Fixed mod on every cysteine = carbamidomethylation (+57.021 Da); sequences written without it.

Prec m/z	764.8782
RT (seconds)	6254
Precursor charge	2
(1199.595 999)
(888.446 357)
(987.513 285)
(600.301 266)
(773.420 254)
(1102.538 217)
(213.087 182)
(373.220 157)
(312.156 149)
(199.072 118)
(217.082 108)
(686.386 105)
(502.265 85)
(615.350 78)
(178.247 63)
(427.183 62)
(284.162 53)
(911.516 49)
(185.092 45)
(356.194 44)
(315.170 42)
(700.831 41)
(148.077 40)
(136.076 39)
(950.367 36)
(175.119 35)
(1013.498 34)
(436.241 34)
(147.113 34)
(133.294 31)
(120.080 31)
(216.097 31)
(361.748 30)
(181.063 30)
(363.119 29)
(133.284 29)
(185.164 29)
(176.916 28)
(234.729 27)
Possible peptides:
#1 ESIPDVDSALEPTR | 0.99
Modified residues: none | Monoisotopic mass: 1527.7417 Da | Mass error: +0.1 ppm | Intensity explained: 82% | Bonds covered: 11 of 13 | Source protein: Dynein light intermediate chain (dli-1, G5ED34) | Location: 323-336 | Organism: Caenorhabditis elegans | Measured neutral mass: 1527.742 Da | Order taken from the database: E1-S2, P12-T13
Assigned peaks: {"175.12": "y1", "373.22": "y3", "502.27": "y4", "615.35": "y5", "686.39": "y6", "773.42": "y7", "888.45": "y8", "987.51": "y9", "1102.54": "y10", "1199.60": "y11", "600.30": "y11^2", "217.08": "b2", "356.19": "y3-NH3", "199.07": "b2-H2O", "312.16": "b3-H2O", "185.09": "PD-CO internal", "213.09": "PD internal", "427.18": "PDVD internal"}

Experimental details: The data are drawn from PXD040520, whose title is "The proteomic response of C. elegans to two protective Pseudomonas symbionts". The sample was obtained from Caenorhabditis elegans. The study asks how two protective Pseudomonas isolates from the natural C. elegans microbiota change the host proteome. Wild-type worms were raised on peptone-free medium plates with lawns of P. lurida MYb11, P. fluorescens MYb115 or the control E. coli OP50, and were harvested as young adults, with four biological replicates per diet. The sample: material: whole body; genotype: wild type; treatment: Escherichia coli OP50 (control); time: 12 h post L4 (young adult); medium: peptone-free medium plates. Proteolytic enzyme: trypsin. Setup: Orbitrap Fusion Lumos, HCD.